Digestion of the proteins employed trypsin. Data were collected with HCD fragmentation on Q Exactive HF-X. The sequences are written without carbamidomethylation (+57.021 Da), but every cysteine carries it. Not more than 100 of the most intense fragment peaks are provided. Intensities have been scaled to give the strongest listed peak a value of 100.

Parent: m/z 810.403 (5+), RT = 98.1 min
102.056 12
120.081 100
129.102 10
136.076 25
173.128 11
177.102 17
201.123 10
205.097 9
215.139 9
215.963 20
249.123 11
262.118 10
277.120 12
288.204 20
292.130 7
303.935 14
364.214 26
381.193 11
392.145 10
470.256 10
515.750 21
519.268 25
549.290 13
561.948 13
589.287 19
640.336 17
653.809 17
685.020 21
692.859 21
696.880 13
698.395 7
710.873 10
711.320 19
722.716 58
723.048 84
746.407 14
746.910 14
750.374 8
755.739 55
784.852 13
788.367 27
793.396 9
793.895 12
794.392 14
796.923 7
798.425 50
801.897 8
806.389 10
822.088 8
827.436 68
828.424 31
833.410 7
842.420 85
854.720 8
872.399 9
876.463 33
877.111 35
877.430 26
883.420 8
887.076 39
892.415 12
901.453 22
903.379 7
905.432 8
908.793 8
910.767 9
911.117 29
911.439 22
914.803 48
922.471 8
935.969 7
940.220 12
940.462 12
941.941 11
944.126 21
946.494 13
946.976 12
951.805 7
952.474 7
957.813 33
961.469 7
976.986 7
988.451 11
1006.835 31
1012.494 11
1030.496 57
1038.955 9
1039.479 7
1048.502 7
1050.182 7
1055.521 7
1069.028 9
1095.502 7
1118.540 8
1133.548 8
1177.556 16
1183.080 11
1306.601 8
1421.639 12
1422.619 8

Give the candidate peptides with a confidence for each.
SGFARPGDLEFEDFSQVINRVPSDSSLGTPDGRPELR, secure, 99%

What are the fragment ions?
102.056 [immonium E]; 120.081 [immonium F]; 173.128 [SL-CO internal]; 177.102 [GF-CO internal]; 201.123 [SL internal]; 205.097 [GF internal]; 249.123 [EF-CO internal]; 277.120 [EF internal]; 288.204 [y2]; 292.130 [b3]; 364.214 [y6++]; 392.145 [FED internal]; 470.256 [y8++]; 515.750 [b10++]; 519.268 [b5]; 549.290 [y10++]; 561.948 [y16+++]; 589.287 [b11++]; 640.336 [y12-H2O++]; 653.809 [b12++]; 685.020 [y19+++]; 692.859 [y13++]; 711.320 [b13++]; 722.716 [y20+++]; 723.048 [y20+++ isotope]; 750.374 [y14++]; 755.739 [y21+++]; 784.852 [b14++]; 788.367 [b8]; 793.895 [y15++]; 794.392 [y15++ isotope]; 798.425 [y22+++]; 827.436 [y23+++]; 833.410 [y16-H2O++]; 842.420 [y16++]; 876.463 [y24+++]; 901.453 [b9]; 914.803 [y25+++]; 922.471 [y8-NH3]; 941.941 [b17++]; 957.813 [y26+++]; 1006.835 [y27+++]; 1012.494 [b10-H2O]; 1030.496 [b10]; 1133.548 [b20++]; 1177.556 [b11]; 1183.080 [b21++]; 1306.601 [b12]; 1421.639 [b13]

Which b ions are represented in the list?
b3, b5, b8, b9, b10, b11, b12, b13, b14, b17, b20 and b21.

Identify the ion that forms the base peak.
At m/z 120.081 the ion is immonium F, which denotes the immonium ion of phenylalanine.

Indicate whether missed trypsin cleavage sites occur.
Missed after R20; count 1.

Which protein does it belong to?
Cdc42-interacting protein 4 (Trip10, Q8CJ53), residues 274 to 310.